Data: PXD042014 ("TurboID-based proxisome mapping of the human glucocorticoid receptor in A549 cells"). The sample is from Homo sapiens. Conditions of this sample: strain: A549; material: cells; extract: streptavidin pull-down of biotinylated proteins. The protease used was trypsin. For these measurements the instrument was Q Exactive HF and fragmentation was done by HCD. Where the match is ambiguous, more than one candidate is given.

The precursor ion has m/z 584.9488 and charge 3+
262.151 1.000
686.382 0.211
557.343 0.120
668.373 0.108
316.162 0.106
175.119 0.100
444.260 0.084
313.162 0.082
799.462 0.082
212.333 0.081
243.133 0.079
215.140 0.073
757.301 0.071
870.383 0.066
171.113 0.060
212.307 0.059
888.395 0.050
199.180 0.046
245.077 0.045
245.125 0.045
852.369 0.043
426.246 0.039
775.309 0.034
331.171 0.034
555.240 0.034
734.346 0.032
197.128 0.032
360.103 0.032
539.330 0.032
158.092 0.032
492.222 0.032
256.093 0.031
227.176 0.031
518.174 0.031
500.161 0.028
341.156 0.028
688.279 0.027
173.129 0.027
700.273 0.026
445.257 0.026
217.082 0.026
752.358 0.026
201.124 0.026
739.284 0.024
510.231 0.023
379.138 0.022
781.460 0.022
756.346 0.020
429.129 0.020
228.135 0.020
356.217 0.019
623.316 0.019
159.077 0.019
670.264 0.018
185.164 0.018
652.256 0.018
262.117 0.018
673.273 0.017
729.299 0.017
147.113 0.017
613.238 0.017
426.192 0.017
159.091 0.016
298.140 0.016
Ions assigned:
y1 +R: 175.119
y2 +S: 262.151
y4 +IC[+31.9898]: 510.231
y5 +I: 623.316
y6 +E: 752.358
b2 +GL: 171.113
b3 +G: 228.135
b7: 688.279
b8 +S: 775.309
b9 +L: 888.395
y1-NH3: 158.092
y2-NH3: 245.125
y3-H2O: 379.138
y4-H2O: 492.222
y6-H2O: 734.346
b6-H2O: 555.240
b7-H2O: 670.264
b8-H2O: 757.301
b9-H2O: 870.383
internal GT: 159.077
internal SL-CO: 173.129
internal LI-CO: 199.180
internal SL: 201.124
internal IE-CO: 215.140
internal TD: 217.082
internal LI: 227.176
internal IE: 243.133
internal DE: 245.077
internal LIE: 356.217
internal DED: 360.103
Matches:
  GLGTDEDSLIEIIC[+31.9898]SR (high)
Mods: dioxidation on C14
Molecular formula: C71H121N19O30S
Calculated monoisotopic mass: 1751.8247 Da
Matched intensity: 58%
Backbone bonds with an ion: 10 of 15
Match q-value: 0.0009
Precursor neutral mass: 1751.825 Da
Order not fixed by the main ion series: G1-L2, T4-D7, I13-C14